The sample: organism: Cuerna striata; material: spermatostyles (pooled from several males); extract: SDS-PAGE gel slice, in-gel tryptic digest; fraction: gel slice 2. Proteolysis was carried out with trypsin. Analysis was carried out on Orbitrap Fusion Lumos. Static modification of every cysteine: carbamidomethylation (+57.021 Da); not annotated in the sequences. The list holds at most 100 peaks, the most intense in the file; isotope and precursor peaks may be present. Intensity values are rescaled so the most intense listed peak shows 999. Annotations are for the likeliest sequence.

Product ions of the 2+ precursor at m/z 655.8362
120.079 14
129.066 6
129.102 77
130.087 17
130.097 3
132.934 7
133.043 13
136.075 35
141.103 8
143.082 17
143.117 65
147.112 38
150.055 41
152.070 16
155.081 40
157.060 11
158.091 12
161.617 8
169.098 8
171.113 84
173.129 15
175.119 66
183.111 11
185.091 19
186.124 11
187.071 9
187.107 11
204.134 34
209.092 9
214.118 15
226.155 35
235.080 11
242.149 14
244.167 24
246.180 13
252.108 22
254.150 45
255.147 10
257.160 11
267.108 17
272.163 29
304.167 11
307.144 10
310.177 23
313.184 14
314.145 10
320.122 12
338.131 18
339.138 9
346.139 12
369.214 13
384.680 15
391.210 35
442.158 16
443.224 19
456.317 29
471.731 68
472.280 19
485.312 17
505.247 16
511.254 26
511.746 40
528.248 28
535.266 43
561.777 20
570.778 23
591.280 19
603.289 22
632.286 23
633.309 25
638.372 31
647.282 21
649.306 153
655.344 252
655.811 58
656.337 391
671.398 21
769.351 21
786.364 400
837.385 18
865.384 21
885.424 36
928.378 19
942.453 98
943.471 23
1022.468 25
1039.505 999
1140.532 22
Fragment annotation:
| m/z | ion |
|---|---|
| 175.119 | y1 |
| 535.266 | y4 |
| 649.306 | y5 |
| 786.364 | y6 |
| 885.424 | y7 |
| 443.224 | y7^2+ |
| 942.453 | y8 |
| 471.731 | y8^2+ |
| 1039.505 | y9 |
| 570.778 | y10^2+ |
| 171.113 | b2 |
| 272.163 | b3 |
| 369.214 | b4 |
| 158.091 | y1-17 |
| 257.160 | y2-17 |
| 632.286 | y5-17 |
| 384.680 | y6-18^2+ |
| 1022.468 | y9-17 |
| 511.254 | y9-18^2+ |
| 511.746 | y9-17^2+ |
| 561.777 | y10-18^2+ |
| 254.150 | b3-18 |
| 143.117 | a2 |
| 244.167 | a3 |
| 155.081 | internal PG |
| 252.108 | internal HN |
| 391.210 | internal PGVH |
| 505.247 | internal PGVHN |
| 133.043 | Imm-C(cam) |
Best match: GLTPGVHNTCVR (confident)
Intensity explained: 59%; Cleavages seen: 8 of 11; Stretches of unproven order: G1-L2, T9-V11